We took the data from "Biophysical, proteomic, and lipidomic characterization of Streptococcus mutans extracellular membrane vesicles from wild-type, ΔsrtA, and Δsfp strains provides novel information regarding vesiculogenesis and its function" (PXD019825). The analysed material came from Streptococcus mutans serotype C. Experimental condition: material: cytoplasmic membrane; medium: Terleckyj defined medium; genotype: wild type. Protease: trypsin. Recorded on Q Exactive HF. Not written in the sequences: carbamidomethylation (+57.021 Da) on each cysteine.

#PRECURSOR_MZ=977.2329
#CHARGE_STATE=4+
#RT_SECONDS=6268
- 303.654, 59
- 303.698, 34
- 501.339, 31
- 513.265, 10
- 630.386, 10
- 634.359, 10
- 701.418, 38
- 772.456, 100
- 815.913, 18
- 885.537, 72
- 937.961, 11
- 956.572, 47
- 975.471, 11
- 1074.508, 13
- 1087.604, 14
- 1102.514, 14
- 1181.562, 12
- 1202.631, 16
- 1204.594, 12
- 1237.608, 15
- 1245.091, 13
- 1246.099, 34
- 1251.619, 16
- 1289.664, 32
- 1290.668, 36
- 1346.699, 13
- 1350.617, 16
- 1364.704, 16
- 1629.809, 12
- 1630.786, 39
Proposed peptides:
1) RFM[Oxidation]LPNAEYLIHQPM[Oxidation]GGTGGGTQQSDMAIAAEQLLK (prob. 90%)
Chemical formula: C168H269N47O54S3
Calculated mass: 3904.8910 Da
Mass error: +2.9 ppm
Share of listed intensity explained: 62%
Backbone bonds with an ion: 14 of 35
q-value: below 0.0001
Source protein: ATP-dependent Clp protease proteolytic subunit (clpP, Q8DST7)
Taxon: Streptococcus mutans
Order taken from the database: R1-E8, Y9-L10, H12-Q13, P14-Q23, Q33-K36
Marked peaks: 501.34 (y4) | 630.39 (y5) | 701.42 (y6) | 772.46 (y7) | 885.54 (y8) | 956.57 (y9) | 1087.60 (y10) | 1202.63 (y11) | 1289.66 (y12) | 975.47 (b8) | 1251.62 (b10) | 1364.70 (b11) | 1629.81 (b13) | 1245.09 (b23++) | 1346.70 (b11-H2O) | 1290.67 (y12 iso1)